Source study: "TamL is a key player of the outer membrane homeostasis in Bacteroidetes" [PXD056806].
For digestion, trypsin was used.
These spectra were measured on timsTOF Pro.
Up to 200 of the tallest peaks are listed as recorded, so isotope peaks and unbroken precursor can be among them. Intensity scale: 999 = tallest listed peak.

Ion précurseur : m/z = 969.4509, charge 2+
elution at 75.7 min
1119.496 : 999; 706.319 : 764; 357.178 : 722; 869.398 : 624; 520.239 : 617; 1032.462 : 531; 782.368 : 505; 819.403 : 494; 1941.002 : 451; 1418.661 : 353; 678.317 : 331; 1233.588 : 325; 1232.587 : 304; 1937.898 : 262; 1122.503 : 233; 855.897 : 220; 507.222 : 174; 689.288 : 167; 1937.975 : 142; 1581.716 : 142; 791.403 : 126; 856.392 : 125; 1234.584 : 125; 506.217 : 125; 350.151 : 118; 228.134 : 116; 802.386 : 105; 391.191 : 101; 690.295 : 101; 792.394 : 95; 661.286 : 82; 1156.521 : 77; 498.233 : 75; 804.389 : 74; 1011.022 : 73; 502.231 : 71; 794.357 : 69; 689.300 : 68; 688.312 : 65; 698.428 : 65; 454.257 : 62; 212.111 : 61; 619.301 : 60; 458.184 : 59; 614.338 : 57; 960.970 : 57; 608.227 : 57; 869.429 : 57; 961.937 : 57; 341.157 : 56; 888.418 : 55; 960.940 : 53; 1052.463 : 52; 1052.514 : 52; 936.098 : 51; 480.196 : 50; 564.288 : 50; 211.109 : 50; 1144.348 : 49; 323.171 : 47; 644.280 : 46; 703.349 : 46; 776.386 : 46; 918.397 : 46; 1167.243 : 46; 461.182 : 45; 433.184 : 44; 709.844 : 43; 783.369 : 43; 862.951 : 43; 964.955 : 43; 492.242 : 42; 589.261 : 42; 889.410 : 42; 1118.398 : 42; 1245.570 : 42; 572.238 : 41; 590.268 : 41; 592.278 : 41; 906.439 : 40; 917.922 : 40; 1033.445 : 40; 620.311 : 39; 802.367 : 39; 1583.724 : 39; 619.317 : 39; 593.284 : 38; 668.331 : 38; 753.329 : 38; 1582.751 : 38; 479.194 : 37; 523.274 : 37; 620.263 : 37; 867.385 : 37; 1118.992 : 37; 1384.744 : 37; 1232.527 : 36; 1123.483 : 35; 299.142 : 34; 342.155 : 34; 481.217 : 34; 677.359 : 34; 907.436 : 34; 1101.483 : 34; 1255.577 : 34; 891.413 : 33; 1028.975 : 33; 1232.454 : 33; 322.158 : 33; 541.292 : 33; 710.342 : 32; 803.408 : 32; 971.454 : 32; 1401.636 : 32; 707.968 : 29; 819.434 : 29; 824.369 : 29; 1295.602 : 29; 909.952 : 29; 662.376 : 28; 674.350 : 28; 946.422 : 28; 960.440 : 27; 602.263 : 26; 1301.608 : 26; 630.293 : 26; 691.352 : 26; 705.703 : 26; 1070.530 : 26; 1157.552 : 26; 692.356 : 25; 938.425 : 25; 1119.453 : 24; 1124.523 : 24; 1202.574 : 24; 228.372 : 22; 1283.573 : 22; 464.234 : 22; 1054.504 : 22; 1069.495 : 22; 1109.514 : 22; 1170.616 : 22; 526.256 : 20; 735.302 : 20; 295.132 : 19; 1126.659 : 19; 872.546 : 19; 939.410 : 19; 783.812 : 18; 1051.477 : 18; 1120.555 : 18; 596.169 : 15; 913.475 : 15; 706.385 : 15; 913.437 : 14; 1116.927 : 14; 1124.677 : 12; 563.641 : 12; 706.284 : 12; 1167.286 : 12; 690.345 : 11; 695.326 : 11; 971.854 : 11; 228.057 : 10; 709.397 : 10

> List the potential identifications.
1. NLEYWISYSYIDSER: firm

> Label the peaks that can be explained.
| m/z | ion |
|---|---|
| 211.109 | b2-NH3 |
| 228.134 | b2 |
| 350.151 | int YW |
| 357.178 | b3 |
| 391.191 | y3 |
| 461.182 | int EYW-H2O |
| 479.194 | int EYW |
| 492.242 | a4 |
| 502.231 | b4-H2O |
| 506.217 | y4 |
| 520.239 | b4 |
| 592.278 | int LEYW |
| 619.301 | y5 |
| 688.312 | b5-H2O |
| 689.288 | b5-NH3 |
| 690.295 | b5-NH3 13C |
| 706.319 | b5 |
| 709.844 | y11++ |
| 710.342 | y11++ 13C |
| 782.368 | y6 |
| 783.369 | y6 13C |
| 791.403 | a6 |
| 802.386 | b6-NH3 |
| 819.403 | b6 |
| 855.897 | y13++ |
| 856.392 | y13++ 13C |
| 869.398 | y7 |
| 888.418 | b7-H2O |
| 889.410 | b7-NH3 |
| 906.439 | b7 |
| 907.436 | b7 13C |
| 960.440 | precursor-H2O++ |
| 960.940 | precursor-NH3++ |
| 1032.462 | y8 |
| 1051.477 | b8-H2O |
| 1052.463 | b8-NH3 |
| 1069.495 | b8 |
| 1101.483 | y9-H2O |
| 1119.496 | y9 |
| 1156.521 | b9 |
| 1232.587 | y10 |
| 1233.588 | y10 13C |
| 1234.584 | y10 13C2 |
| 1401.636 | y11-NH3 |
| 1418.661 | y11 |
| 1581.716 | y12 |
| 1937.898 | precursor |

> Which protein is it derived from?
TonB-dependent receptor (BKM63_00600, A0A1J7CQ88), residues 565 to 579 (not unique: other genes encoding it, 1).

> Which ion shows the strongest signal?
That's y9 at m/z 1119.496, in other words the last 9 residues (SYSYIDSER), charge 1+.

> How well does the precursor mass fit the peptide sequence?
Theoretical m/z 969.4494; mass error +1.5 ppm.